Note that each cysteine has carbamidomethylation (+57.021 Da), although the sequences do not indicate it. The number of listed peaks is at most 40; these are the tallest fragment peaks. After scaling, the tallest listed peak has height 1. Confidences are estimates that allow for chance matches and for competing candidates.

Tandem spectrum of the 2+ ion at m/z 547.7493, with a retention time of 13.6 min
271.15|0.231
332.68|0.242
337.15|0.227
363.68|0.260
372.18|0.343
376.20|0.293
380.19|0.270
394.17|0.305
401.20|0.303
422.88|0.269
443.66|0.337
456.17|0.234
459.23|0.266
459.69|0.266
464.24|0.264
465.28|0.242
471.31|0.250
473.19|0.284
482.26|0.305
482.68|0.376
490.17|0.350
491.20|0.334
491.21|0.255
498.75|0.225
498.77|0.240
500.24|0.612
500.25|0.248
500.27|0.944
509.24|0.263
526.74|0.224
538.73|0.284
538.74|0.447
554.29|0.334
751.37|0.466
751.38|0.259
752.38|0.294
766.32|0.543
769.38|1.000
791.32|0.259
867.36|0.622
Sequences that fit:
  LNTS[Phospho]VDTHK [0.80]
  LNTSVDT[Phospho]HK [0.15]
From protein: Probable JmjC domain-containing histone demethylation protein 2C (JMJD1C, Q15652)
Residues: 627-635
Annotation for the first candidate: 482.68 is y(8)-NH3 2+, 491.21 is y(8) 2+, 498.75 is p-H3PO4 2+, 500.25 is y(4), 538.74 is p-H2O 2+, 766.32 is y(6), 769.38 is y(7)-H3PO4, 867.36 is y(7)

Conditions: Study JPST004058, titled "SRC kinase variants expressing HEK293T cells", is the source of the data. Sample species: Homo sapiens. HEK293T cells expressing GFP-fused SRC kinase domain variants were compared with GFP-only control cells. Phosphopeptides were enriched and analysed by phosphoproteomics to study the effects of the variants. Sample conditions: strain: HEK293T; material: cell lysate; extract: TiO2 phosphopeptide enrichment. Digestion protease: trypsin.